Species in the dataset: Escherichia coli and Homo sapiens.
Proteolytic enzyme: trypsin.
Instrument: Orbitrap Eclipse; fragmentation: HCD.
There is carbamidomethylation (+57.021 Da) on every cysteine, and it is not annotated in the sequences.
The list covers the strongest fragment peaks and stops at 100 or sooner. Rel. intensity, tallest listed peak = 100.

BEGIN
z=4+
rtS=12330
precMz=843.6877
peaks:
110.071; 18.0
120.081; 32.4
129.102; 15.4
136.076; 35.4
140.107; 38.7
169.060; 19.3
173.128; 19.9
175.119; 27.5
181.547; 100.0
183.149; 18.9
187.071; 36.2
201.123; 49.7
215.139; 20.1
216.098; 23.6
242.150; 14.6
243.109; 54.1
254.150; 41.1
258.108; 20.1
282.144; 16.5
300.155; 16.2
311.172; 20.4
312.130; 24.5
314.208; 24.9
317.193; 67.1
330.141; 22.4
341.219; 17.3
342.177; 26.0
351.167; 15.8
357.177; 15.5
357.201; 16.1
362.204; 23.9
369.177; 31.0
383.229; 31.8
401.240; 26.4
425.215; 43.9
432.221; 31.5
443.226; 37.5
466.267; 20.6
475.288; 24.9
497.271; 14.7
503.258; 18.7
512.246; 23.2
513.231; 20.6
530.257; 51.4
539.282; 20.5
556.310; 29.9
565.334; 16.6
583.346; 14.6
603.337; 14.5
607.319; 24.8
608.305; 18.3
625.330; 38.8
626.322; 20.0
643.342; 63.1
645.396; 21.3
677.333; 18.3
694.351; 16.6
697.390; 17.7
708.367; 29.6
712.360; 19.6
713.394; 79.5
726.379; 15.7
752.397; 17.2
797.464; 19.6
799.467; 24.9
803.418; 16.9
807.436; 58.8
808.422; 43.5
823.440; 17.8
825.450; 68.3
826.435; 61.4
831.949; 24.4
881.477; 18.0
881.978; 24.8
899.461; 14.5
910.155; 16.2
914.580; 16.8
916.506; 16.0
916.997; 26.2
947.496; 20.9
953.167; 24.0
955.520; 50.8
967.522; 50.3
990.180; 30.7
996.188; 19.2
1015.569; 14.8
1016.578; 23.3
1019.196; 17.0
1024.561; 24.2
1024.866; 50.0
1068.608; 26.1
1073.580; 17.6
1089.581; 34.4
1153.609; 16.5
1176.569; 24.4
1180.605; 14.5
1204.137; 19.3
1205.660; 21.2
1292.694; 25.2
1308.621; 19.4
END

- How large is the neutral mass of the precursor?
  3370.722 Da. Working: subtract the proton mass 1.00728 from the m/z, then multiply by 4.

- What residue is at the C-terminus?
  R, arginine.

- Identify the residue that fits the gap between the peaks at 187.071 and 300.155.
  The gap amounts to 113.084; the matching residue is leucine or isoleucine (L/I) at residue mass 113.084.

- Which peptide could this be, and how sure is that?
  EGISQEALHTQMLTAVQEISHLIEPLAN(+0.98)AAR
Confidence in the match: 99%

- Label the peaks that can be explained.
  110.071 -> immonium H; 169.060 -> b2-H2O; 175.119 -> y1; 187.071 -> b2; 258.108 -> internal-AN(+0.98)A; 282.144 -> b3-H2O; 300.155 -> b3; 317.193 -> y3; 357.177 -> internal-VQE; 357.201 -> y7²⁺; 369.177 -> b4-H2O; 432.221 -> y4; 503.258 -> y5; 539.282 -> internal-PLAN(+0.98)AA; 603.337 -> y11²⁺; 713.394 -> y7; 831.949 -> y15²⁺; 881.477 -> y16²⁺; 881.978 -> y16²⁺ iso1; 910.155 -> y25³⁺; 916.997 -> y17²⁺; 953.167 -> y26³⁺; 955.520 -> y9; 967.522 -> y18²⁺; 1024.866 -> y28³⁺; 1068.608 -> y10; 1089.581 -> y20²⁺; 1153.609 -> y21²⁺; 1176.569 -> b11-H2O; 1204.137 -> y22²⁺; 1205.660 -> y11; 1292.694 -> y12